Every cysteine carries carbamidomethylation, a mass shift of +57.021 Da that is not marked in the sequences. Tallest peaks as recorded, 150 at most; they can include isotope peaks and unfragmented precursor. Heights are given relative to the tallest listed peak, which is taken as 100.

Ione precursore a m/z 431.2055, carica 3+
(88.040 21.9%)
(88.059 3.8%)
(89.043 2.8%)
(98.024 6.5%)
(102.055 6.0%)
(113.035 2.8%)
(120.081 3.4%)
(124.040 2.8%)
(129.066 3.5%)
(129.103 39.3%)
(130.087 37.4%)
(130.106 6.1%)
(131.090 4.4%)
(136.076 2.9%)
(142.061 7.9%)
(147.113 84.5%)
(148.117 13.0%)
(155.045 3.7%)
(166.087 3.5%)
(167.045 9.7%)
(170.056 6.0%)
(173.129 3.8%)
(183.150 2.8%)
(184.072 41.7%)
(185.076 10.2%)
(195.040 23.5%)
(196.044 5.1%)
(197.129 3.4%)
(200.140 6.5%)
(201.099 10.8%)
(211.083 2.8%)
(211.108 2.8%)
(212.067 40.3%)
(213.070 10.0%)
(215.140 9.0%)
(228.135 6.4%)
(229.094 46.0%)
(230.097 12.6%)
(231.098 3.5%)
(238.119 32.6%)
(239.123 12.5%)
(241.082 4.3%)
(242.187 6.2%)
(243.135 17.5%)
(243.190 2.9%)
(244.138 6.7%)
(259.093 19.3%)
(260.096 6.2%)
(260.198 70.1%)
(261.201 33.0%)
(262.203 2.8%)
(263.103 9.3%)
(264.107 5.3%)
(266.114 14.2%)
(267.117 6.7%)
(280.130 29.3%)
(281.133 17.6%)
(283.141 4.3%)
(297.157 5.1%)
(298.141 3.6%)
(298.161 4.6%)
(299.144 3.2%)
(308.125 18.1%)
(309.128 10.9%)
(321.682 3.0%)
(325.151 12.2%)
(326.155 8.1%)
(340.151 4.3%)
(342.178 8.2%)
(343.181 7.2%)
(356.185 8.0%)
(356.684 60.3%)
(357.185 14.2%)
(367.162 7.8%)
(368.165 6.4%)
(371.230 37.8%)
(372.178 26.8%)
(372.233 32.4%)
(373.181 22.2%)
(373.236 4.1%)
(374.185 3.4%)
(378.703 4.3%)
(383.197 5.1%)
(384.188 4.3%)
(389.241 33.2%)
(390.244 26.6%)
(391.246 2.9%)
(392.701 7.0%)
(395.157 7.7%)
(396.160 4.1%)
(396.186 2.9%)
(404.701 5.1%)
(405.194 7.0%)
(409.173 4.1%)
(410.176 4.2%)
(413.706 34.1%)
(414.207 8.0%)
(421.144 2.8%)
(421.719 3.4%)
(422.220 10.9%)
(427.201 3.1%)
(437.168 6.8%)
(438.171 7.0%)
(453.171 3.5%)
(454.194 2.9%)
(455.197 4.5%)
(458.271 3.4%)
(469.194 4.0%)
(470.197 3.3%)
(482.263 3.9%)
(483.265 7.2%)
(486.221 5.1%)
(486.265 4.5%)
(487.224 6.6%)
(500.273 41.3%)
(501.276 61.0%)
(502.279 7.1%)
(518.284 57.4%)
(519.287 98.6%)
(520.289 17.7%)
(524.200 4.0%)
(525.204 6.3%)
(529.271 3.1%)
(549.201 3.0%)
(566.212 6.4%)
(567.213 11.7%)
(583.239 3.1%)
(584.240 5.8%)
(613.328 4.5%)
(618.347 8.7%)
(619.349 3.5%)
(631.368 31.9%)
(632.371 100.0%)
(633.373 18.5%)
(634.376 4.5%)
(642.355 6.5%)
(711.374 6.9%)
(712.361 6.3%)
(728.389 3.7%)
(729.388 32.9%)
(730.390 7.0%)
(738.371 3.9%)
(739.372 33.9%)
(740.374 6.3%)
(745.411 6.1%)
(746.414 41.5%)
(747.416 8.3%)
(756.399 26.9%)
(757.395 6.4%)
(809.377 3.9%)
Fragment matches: no assignments
Candidate: none found
Neutral mass: 1290.595 Da

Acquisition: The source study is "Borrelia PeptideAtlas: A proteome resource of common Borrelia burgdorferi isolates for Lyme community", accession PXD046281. Sample source (organism): Borreliella burgdorferi. Sample details: run type: fraction series; strain: B31-5A4; extract: total proteome, high pH reversed-phase fractionation; fraction: fraction 6.